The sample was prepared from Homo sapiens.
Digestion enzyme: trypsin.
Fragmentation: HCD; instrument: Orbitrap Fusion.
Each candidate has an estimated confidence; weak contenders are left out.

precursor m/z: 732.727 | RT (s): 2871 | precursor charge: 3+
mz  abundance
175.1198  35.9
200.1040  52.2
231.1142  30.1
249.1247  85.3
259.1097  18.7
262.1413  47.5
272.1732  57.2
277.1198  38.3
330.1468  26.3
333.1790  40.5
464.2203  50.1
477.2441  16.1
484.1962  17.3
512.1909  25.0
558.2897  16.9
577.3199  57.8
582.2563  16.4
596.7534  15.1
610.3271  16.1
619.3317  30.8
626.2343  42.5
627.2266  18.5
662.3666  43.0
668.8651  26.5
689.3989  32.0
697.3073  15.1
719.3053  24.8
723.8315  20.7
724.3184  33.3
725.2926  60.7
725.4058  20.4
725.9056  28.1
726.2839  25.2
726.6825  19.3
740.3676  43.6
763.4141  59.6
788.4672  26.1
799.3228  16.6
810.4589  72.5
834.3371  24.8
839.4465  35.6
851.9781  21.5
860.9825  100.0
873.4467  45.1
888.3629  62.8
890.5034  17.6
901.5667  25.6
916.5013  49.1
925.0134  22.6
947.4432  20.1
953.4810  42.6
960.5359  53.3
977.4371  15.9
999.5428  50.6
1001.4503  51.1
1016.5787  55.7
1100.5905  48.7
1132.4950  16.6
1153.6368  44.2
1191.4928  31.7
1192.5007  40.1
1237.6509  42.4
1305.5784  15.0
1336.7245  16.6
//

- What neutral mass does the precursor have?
  2195.159 Da, i.e. (m/z − 1.00728) × 3.

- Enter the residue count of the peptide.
  Residues: 19.

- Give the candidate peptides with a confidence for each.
  EFAQTGIIVHTHVTPYQVR (prob. 0.99)

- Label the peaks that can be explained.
  175.1198,y1
662.3666,y5
763.4141,y6
999.5428,y8
1100.5905,y9
1237.6509,y10
619.3317,y10^2
1336.7245,y11
668.8651,y11^2
725.4058,y12^2
810.4589,y14^2
860.9825,y15^2
925.0134,y16^2
960.5359,y17^2
277.1198,b2
610.3271,y10-H2O^2
851.9781,y15-H2O^2
916.5013,y16-NH3^2
259.1097,b2-H2O
330.1468,b3-H2O
953.4810,b17-NH3^2
249.1247,a2
200.1040,internal AQ
725.9056,y12^2 M+1

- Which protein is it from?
  Mitochondrial protein C2orf69 (C2orf69, Q8N8R5), residues 319 to 337.

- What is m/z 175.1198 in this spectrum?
  Ion: y1. m/z: 175.1198. Corresponds to the last residue (R), charge 1+.